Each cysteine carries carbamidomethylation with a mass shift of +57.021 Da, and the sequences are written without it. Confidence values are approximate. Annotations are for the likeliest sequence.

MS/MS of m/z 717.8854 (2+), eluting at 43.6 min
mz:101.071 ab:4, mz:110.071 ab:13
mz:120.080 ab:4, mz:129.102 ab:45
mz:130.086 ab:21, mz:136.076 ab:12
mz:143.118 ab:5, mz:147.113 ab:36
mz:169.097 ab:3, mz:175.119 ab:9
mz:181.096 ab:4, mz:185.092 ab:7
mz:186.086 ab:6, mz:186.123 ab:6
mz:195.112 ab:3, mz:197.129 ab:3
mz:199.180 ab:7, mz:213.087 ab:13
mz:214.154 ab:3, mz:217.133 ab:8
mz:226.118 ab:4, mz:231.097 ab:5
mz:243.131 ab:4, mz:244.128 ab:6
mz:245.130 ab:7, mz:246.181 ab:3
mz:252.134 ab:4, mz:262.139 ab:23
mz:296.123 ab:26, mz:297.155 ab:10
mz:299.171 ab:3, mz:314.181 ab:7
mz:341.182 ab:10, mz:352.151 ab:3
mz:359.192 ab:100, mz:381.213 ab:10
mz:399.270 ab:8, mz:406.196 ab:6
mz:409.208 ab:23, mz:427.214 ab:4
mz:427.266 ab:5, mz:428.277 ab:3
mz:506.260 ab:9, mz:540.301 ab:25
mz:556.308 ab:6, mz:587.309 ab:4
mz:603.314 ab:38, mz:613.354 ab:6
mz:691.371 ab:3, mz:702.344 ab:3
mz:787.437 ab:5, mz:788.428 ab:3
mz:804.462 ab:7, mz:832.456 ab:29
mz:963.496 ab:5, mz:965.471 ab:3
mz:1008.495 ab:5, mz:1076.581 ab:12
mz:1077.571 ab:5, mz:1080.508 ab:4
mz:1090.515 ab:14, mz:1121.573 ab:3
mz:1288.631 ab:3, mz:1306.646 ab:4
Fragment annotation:
147.113,y1 +K
262.139,y2 +D
359.192,y3 +P
506.260,y4 +F
603.314,y5 +P
1008.495,y8 +EYI
1121.573,y9 +I
186.123,b2 +KG
314.181,b3 +Q
427.266,b4 +I
556.308,b5 +E
832.456,b7 +YI
1076.581,b9 +PF
129.102,y1-H2O
130.086,y1-NH3
244.128,y2-H2O
341.182,y3-H2O
169.097,b2-NH3
297.155,b3-NH3
702.344,b6-NH3
399.270,a4
804.462,a7
185.092,internal PD-CO
186.086,internal GQ
213.087,internal PD
217.133,internal PF-CO
243.131,internal IE
245.130,internal PF
299.171,internal GQI
406.196,internal IEY
101.071,imm. Q
120.080,imm. F
136.076,imm. Y
Candidates, best first: {"KGQIEYIPFPDK": "99%"}
Mods: none
Calculated mass: 1433.7555 Da
Error: +0.5 ppm
Bonds covered: 9 of 11
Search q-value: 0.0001
Protein: ADP-L-glycero-D-manno-heptose-6-epimerase (hldD, P67911)
Order not fixed by the main ion series: K1-G2, Y6-I7

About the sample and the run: Taxonomy: Escherichia coli. Protease: trypsin. Fragmentation by HCD; spectra measured on Q Exactive.